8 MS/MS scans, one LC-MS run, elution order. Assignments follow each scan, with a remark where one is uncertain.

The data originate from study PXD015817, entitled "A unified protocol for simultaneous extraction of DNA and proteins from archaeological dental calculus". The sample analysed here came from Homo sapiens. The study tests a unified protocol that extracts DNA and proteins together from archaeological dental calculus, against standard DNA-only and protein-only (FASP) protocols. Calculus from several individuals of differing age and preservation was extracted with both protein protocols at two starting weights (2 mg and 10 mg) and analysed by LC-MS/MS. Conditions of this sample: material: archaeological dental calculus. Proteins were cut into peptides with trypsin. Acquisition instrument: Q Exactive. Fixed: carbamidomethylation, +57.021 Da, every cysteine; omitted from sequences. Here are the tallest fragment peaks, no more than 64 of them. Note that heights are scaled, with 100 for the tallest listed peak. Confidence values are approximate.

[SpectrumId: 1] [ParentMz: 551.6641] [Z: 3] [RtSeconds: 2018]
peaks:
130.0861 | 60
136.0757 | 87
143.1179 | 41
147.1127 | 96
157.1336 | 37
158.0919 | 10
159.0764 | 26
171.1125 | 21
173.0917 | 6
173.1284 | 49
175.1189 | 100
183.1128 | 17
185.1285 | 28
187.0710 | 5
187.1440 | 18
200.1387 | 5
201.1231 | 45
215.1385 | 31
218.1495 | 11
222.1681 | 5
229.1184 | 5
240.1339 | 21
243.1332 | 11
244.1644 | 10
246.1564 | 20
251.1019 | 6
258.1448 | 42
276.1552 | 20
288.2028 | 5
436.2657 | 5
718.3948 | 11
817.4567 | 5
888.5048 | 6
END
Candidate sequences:
1. LSKAVHKAVLTIDEK isolated at M+1 - 0.90
Bonds covered: 5 of 14; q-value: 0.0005; Protein's organism: Homo sapiens; Neutral mass: 1651.970 Da (M+1 peak)
Annotated peaks:
130.0861 → y1-17
143.1179 → int AV-28
147.1127 → y1
171.1125 → int AV
173.1284 → a2
183.1128 → b2-18
187.1440 → int LT-28
200.1387 → int KA
201.1231 → b2
215.1385 → int LT
229.1184 → int ID
258.1448 → y2-18
276.1552 → y2
436.2657 → int KAVH
718.3948 → y6
888.5048 → y8

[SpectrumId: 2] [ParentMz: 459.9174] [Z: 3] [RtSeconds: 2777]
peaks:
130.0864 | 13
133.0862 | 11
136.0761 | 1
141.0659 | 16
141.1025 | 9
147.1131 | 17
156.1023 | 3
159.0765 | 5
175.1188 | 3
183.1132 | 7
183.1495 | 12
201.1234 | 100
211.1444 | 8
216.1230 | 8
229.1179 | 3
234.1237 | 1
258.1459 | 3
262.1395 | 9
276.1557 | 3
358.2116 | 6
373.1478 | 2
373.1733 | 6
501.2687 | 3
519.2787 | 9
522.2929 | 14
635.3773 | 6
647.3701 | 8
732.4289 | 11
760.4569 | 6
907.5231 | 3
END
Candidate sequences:
1. DLQNFLKKEN[+0.9840]K - 0.99
Error: +0.3 ppm; Bonds covered: 7 of 10; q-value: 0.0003; Protein's organism: Homo sapiens; Neutral mass: 1376.730 Da
Annotated peaks:
130.0864 → y1-17
147.1131 → y1
201.1234 → a2
229.1179 → b2
258.1459 → int KE
262.1395 → y2
373.1733 → y3-18
501.2687 → y4-18
519.2787 → y4
647.3701 → y5
760.4569 → y6
907.5231 → y7

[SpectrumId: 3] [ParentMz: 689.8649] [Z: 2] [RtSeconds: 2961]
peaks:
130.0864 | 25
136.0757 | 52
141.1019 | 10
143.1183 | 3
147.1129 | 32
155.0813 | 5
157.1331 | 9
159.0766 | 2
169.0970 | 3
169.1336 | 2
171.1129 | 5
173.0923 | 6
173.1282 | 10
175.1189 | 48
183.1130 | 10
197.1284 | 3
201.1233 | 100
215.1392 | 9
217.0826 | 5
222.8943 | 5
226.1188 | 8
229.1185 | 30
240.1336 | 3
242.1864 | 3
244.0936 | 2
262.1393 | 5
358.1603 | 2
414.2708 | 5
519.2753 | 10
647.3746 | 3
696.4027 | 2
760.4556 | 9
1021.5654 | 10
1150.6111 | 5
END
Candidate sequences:
1. DLQ[+0.9840]NFLKKEN[+0.9840]K - 0.99
Error: +0.9 ppm; Bonds covered: 7 of 10; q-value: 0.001; Protein's organism: Homo sapiens; Neutral mass: 1377.715 Da
Annotated peaks:
130.0864 → y1-17
147.1129 → y1
201.1233 → a2
229.1185 → b2
242.1864 → int LK
244.0936 → int Q[+0.9840]N
262.1393 → y2
358.1603 → b3
519.2753 → y4
647.3746 → y5
760.4556 → y6
1021.5654 → y8
1150.6111 → y9

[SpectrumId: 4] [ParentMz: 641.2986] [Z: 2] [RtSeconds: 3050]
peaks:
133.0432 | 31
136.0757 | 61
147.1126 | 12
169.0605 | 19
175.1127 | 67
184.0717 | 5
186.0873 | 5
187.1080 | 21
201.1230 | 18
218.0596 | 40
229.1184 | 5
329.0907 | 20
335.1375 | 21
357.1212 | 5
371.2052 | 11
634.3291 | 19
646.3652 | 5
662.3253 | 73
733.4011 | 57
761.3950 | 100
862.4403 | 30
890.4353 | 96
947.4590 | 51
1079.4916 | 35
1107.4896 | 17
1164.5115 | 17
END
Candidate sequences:
1. DVRQYVQ[+0.9840]GCGV - 0.99
Error: +0.6 ppm; Bonds covered: 7 of 10; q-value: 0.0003; Protein's organism: Homo sapiens; Neutral mass: 1280.583 Da
Annotated peaks:
133.0432 → Imm-C(cam)
136.0757 → Imm-Y
187.1080 → a2
201.1230 → int VQ[+0.9840]-28
218.0596 → int GC
229.1184 → int VQ[+0.9840]
335.1375 → y3
371.2052 → b3
634.3291 → a5
662.3253 → b5
733.4011 → a6
761.3950 → b6
862.4403 → a7
890.4353 → b7
947.4590 → b8
1079.4916 → a9
1107.4896 → b9
1164.5115 → b10

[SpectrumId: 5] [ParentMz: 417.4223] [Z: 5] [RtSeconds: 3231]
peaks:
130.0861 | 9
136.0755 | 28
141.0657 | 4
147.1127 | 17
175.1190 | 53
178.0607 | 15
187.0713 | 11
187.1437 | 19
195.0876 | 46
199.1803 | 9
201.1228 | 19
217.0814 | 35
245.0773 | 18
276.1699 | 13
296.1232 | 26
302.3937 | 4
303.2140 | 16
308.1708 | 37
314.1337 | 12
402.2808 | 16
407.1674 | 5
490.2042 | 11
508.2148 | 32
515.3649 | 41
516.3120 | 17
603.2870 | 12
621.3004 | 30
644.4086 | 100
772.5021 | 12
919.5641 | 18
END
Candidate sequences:
1. LGHPDTLN[+0.9840]Q[+0.9840]GEFKELVRK - 0.80
2. LGHPDTLN[+0.9840]QGEFKELVRK isolated at M+1 - 0.10
Protein's organism: Homo sapiens; Neutral mass: 2082.075 Da
Annotated peaks (top candidate):
130.0861 → y1-17
147.1127 → y1
187.0713 → int Q[+0.9840]G
195.0876 → int GH
217.0814 → int DT
245.0773 → int N[+0.9840]Q[+0.9840]
276.1699 → int FK
296.1232 → int PDT-18
303.2140 → y2
308.1708 → b3
314.1337 → int PDT
402.2808 → y3
407.1674 → int GHPD
515.3649 → y4
603.2870 → b6-18
621.3004 → b6
644.4086 → y5
772.5021 → y6
919.5641 → y7

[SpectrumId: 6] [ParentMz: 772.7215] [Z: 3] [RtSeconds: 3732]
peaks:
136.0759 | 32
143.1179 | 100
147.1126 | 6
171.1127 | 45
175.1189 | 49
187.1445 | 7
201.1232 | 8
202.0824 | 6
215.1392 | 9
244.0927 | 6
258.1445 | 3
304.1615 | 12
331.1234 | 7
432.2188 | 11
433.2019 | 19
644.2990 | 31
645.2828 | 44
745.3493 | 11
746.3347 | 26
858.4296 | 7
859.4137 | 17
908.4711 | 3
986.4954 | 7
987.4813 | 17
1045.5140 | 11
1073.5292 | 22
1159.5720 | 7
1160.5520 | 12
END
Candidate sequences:
1. AVSNEIVRFPTDQLTPDQ[+0.9840]ER - 0.90
Error: +1.4 ppm; Bonds covered: 10 of 19; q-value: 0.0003; Protein's organism: Homo sapiens; Neutral mass: 2315.143 Da
Annotated peaks:
143.1179 → a2
171.1127 → b2
175.1189 → y1
187.1445 → int LT-28
202.0824 → int SN
215.1392 → int LT
244.0927 → int NE
258.1445 → b3
304.1615 → y2
331.1234 → int SNE
433.2019 → y3
645.2828 → y5
746.3347 → y6
859.4137 → y7
908.4711 → y15^2
987.4813 → y8
1073.5292 → y18^2

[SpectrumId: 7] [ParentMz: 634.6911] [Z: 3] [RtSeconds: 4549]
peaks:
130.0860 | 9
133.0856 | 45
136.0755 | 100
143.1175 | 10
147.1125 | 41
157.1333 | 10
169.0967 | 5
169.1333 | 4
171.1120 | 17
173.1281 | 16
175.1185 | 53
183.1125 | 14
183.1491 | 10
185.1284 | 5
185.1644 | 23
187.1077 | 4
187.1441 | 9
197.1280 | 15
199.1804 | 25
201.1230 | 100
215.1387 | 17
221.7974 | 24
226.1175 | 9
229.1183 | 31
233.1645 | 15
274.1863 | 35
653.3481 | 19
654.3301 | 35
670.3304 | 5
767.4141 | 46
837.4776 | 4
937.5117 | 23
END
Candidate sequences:
1. DIPQRLVN[+0.9840]VVLGAHN[+0.9840]VR - 0.60
2. DIPQ[+0.9840]RLVNVVLGAHN[+0.9840]VR - 0.25
Protein's organism: Homo sapiens; Neutral mass: 1901.051 Da
Annotated peaks (top candidate):
143.1175 → int LG-28
171.1120 → int LG
175.1185 → y1
201.1230 → a2
226.1175 → int PQ
229.1183 → b2
274.1863 → y2
654.3301 → y6
767.4141 → y7
837.4776 → y15^2
937.5117 → b8

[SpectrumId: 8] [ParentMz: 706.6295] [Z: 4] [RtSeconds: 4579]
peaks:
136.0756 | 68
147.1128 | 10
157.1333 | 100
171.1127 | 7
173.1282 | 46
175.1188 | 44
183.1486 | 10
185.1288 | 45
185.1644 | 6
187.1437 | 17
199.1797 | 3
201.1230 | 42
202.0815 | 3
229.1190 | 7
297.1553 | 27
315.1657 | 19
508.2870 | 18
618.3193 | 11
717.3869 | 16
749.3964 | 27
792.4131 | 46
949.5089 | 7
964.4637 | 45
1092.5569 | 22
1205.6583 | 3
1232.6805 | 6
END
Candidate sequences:
1. ALNSIIDVYHKYSLIKGN[+0.9840]FHAVYR isolated at M+1 - 0.80
2. ALN[+0.9840]SIIDVYHKYSLIKGN[+0.9840]FHAVYR - 0.05
Protein's organism: Homo sapiens; Neutral mass: 2822.489 Da (M+1 peak)
Annotated peaks (top candidate):
136.0756 → Imm-Y
157.1333 → a2
171.1127 → int AV
173.1282 → int SI-28
175.1188 → y1
185.1288 → b2
201.1230 → int SI
202.0815 → int NS
229.1190 → int ID
297.1553 → int LNS-18
315.1657 → int LNS
508.2870 → y4
792.4131 → y6
964.4637 → y8
1092.5569 → y9